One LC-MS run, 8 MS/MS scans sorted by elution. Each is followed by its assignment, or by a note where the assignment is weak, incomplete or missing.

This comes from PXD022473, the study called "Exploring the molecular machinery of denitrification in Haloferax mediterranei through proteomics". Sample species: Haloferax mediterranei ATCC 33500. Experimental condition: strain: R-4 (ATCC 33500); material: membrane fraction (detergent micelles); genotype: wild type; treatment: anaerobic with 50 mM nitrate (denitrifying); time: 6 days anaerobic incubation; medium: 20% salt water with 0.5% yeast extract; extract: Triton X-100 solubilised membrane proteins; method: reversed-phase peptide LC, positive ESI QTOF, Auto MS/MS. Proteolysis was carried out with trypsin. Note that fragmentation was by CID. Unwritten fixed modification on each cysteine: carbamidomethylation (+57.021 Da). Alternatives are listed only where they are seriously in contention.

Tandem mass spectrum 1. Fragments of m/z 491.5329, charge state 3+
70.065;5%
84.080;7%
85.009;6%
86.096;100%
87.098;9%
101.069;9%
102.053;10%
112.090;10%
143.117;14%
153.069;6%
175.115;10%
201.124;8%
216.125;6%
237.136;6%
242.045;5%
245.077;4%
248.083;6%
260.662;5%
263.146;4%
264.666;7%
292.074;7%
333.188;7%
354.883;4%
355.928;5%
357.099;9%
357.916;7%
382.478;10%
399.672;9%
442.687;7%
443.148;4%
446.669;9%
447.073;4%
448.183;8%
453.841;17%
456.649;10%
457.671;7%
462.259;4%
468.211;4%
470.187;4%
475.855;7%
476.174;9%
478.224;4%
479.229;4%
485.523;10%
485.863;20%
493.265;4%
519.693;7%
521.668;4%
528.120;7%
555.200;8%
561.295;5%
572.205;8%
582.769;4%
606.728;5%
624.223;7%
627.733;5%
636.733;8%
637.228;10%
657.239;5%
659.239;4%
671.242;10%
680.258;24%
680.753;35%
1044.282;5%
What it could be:
  LSEDDDAQEVASR + a calcium ion in place of two protons (+37.947 Da) (site open) - 0.40
Peak identities:
imm(L/I) 86.096
imm(L/I) M+1 87.098
imm(E) 102.053
b2+ 201.124
y3+ 333.188
precursor-H2O+++ 485.523
precursor-NH3+++ 485.863
y5+ 561.295
y10++ 572.205
y11-H2O++ 627.733
y11++ 636.733
y12-H2O++ 671.242
y12++ 680.258

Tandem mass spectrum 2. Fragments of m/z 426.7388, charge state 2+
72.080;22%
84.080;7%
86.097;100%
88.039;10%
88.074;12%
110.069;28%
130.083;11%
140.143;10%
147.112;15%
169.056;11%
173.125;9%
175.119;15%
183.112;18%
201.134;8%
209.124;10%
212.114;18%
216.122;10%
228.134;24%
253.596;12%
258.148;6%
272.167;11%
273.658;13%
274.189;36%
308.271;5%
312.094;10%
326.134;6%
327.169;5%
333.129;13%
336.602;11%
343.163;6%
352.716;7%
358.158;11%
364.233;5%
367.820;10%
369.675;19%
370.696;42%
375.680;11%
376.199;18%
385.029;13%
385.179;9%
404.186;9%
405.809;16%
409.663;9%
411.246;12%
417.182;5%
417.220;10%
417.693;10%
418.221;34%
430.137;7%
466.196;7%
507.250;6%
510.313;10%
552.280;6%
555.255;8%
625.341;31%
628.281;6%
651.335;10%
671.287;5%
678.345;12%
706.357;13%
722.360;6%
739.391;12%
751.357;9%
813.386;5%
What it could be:
  LNDVHVR - 0.99
Molecular formula: C36H61N13O11; Backbone bonds with an ion: 6 of 6; Specificity: one end was not made by the enzyme
Peak identities:
imm(V) 72.080
imm(L/I) 86.097
imm(D) 88.039
imm(H) 110.069
y1+ 175.119
b2+ 228.134
y2+ 274.189
b3-NH3+ 326.134
b3+ 343.163
y3+ 411.246
precursor-NH3++ 418.221
y4+ 510.313
y5+ 625.341
y6-NH3+ 722.360
y6+ 739.391

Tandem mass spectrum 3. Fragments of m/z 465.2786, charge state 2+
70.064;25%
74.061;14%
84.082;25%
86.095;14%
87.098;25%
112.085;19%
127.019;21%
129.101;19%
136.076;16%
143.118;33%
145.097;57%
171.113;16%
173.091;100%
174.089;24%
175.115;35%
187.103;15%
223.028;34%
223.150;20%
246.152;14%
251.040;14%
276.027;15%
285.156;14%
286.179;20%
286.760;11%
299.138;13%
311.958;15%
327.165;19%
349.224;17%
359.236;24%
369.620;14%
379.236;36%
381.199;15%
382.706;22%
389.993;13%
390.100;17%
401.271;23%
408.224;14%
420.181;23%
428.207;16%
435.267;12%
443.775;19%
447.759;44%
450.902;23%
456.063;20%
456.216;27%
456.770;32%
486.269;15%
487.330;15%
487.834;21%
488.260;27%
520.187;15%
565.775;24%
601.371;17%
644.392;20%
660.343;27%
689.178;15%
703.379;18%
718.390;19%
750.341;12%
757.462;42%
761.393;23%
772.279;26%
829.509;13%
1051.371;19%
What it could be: unassigned

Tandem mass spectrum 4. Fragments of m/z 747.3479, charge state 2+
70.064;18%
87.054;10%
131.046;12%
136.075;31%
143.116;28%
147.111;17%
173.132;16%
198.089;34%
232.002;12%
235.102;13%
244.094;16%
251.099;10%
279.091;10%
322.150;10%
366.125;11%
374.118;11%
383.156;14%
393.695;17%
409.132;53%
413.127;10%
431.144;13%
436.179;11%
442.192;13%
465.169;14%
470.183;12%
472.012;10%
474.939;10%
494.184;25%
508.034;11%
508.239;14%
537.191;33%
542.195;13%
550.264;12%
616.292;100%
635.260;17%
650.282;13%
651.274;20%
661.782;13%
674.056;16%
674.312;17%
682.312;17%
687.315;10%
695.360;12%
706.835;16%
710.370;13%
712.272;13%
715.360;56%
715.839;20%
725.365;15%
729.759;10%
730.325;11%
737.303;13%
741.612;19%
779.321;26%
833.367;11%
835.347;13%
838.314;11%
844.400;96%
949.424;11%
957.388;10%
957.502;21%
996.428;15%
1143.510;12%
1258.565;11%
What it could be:
  [+43.0058]-SYDQIEVPADGEK - 0.90
Molecular formula: C63H96N16O26; Backbone bonds with an ion: 7 of 12
Peak identities:
imm(P) 70.064
b1+ 131.046
imm(Y) 136.075
y1+ 147.111
internal DQ 244.094
b3+ 409.132
b4+ 537.191
y6+ 616.292
b5+ 650.282
y12++ 682.312
y7+ 715.360
b6+ 779.321
y8+ 844.400
y9+ 957.502
b10-H2O+ 1143.510

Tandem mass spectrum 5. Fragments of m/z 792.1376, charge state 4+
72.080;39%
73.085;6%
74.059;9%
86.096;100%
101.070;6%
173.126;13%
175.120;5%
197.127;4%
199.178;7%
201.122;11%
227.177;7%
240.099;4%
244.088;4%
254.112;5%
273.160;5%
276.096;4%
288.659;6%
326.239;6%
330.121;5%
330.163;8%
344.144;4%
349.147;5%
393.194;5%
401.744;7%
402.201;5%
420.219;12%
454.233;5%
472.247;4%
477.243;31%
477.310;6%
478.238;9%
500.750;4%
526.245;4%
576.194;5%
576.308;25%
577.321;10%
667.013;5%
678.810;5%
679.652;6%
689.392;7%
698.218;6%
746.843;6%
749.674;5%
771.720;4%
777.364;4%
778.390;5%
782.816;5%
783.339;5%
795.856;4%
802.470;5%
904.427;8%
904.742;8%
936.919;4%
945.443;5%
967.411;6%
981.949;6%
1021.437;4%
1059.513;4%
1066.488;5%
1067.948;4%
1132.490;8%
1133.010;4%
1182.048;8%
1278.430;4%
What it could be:
  TVEPTEQALEDAGYGKDDIDDVILVGGSTR at M+2 - 0.75
  TVEPTEQ[+0.9840]ALEDAGYGKDDIDDVILVGGSTR at M+1 - 0.15
Peak identities under the best match:
imm(V) 72.080
imm(V) M+1 73.085
a1+ 74.059
imm(L/I) 86.096
imm(Q) 101.070
a2+ 173.126
y1+ 175.120
internal IL-CO 199.178
b2+ 201.122
internal IL 227.177
y6++ 288.659
b3+ 330.163
internal DDI 344.144
internal AGYG 349.147
y8++ 401.744
y4+ 420.219
y5+ 477.243
y6+ 576.308
y7+ 689.392
y8+ 802.470
y27+++ 945.443

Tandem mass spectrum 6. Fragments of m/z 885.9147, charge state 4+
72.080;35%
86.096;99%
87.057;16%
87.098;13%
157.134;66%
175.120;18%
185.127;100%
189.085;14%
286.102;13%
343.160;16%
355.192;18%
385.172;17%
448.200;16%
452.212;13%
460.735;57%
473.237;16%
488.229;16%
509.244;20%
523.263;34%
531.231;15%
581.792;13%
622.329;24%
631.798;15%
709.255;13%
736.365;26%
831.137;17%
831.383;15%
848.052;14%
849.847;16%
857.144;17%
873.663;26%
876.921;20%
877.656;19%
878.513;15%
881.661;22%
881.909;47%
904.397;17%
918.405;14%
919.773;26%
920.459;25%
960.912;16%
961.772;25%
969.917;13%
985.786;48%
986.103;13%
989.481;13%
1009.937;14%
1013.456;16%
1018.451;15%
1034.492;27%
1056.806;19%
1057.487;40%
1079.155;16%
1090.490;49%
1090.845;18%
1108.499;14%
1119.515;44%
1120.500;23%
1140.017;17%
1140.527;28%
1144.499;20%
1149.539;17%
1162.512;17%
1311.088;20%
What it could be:
  ALSTDVAQVADGAEVTQADIEGVIDNPSNVNYAR plus a calcium ion in place of two protons (+37.947 Da), site not determined - 0.40
Peak identities:
imm(V) 72.080
imm(L/I) 86.096
imm(N) 87.057
imm(L/I) M+1 87.098
a2+ 157.134
y1+ 175.120
b2+ 185.127
internal ST 189.085
internal IDN 343.160
b4-H2O+ 355.192
y8-NH3++ 452.212
y8++ 460.735
b5+ 488.229
y9-NH3++ 509.244
y4+ 523.263
y5+ 622.329
y11++ 631.798
y6+ 736.365
precursor-NH3++++ 881.661
precursor-NH3++++ M+1 881.909
y8+ 920.459
y9+ 1034.492
y19++ 1057.487
y10+ 1149.539
y21-H2O++ 1162.512

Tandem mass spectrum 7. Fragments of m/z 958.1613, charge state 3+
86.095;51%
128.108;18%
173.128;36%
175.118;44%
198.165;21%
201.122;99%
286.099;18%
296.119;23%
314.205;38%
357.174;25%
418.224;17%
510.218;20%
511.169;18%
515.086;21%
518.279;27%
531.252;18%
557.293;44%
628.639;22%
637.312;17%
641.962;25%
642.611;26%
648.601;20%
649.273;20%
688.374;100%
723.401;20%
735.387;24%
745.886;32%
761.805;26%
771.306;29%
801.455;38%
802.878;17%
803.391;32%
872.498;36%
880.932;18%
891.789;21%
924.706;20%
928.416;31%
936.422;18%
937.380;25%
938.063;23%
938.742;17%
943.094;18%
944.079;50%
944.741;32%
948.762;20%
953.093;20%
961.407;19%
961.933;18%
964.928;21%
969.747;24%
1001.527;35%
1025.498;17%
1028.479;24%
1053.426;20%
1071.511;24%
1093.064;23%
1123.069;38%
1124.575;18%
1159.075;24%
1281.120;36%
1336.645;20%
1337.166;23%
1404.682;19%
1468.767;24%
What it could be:
  TVINEALNDALLDPEQLEAIGITNQR, carrying a sodium ion in place of a proton (+21.982 Da) at an undetermined site - 0.40
Peak identities:
imm(L/I) 86.095
a2+ 173.128
y1+ 175.118
b2+ 201.122
b3+ 314.205
internal INE 357.174
b5+ 557.293
y6+ 688.374
b7-H2O+ 723.401
y7+ 801.455
y14++ 803.391
y8+ 872.498
y9+ 1001.527
y20++ 1123.069
b13+ 1404.682
y13+ 1468.767

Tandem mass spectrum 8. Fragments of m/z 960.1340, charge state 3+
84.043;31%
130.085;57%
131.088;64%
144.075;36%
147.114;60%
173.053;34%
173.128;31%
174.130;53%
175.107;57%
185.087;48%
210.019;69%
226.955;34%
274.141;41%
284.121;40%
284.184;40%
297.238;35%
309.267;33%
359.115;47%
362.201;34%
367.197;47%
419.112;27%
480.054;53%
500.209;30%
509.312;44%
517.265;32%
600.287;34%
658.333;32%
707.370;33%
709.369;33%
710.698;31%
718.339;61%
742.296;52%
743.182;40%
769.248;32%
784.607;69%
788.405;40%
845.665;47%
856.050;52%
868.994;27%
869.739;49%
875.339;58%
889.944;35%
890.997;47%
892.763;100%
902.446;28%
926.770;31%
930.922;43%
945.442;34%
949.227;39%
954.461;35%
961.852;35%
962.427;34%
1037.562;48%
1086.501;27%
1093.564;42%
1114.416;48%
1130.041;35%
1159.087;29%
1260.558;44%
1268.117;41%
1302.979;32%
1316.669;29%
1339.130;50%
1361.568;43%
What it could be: no peptide assigned